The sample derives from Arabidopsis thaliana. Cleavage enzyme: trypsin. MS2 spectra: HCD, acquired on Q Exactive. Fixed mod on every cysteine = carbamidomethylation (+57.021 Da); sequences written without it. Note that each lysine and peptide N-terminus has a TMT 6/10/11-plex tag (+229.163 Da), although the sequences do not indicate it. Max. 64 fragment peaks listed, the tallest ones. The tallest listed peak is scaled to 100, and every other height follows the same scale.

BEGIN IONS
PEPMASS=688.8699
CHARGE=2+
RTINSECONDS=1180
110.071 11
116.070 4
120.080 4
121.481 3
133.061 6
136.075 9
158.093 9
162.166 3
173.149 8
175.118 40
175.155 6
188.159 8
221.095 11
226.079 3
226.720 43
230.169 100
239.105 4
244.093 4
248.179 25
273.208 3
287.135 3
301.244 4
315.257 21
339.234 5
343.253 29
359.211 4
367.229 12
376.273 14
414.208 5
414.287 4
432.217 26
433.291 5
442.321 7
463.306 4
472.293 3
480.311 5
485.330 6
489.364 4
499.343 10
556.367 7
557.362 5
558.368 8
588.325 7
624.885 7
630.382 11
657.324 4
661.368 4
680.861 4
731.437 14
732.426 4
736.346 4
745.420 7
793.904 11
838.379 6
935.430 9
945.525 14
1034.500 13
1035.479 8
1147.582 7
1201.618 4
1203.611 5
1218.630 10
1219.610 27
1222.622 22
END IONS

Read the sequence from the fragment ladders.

Taking the precursor at m/z 688.8699 with its charge of 2+, we get a neutral mass of 1375.725 Da.

y series | from C-terminus | start H2O + H+ (19.018):
y1 175.118: +156.100 = R
y3 432.217: +257.099 = possibly A + W, or C(+57.02) + P, or E + Q
y? 935.430: +503.213 = an unresolved gap
y? 1034.500: +99.070 = V
Delta (MH+ - last y): 342.23 = L/I with the terminal +229.16

Starting from a proton (1.007), the b series reads from the N-terminus:
b1 343.253: +342.246 = L/I with the terminal +229.16
b2 442.321: +99.068 = V
b3 499.343: +57.022 = G
b4 630.382: +131.039 = M
b5 731.437: +101.055 = T
b7 945.525: +214.088 = possibly D + V
Last b -> MH+ - H2O (whole peptide): 413.20 = an unresolved gap

Sequence with mass gaps: LVGMT(214.088 Da)(257.099 Da)R. L stands for leucine or isoleucine, which have the same mass.

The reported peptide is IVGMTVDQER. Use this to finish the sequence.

The gap of 214.088 is VD, calculated 214.095.
The gap of 257.099 is QE, calculated 257.101.
Its calculated mass is 1375.733 Da, and the precursor gives 1375.725.

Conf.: high, 99%
Fragment assignments:
230.169 cleaved tag
175.118 y1
343.253 b1
432.217 y3
315.257 a1
731.437 b5
945.525 b7
1034.500 y9
630.382 b4
499.343 b3
935.430 y8
158.093 y1-NH3
442.321 b2
414.208 y3-H2O
287.135 y2-NH3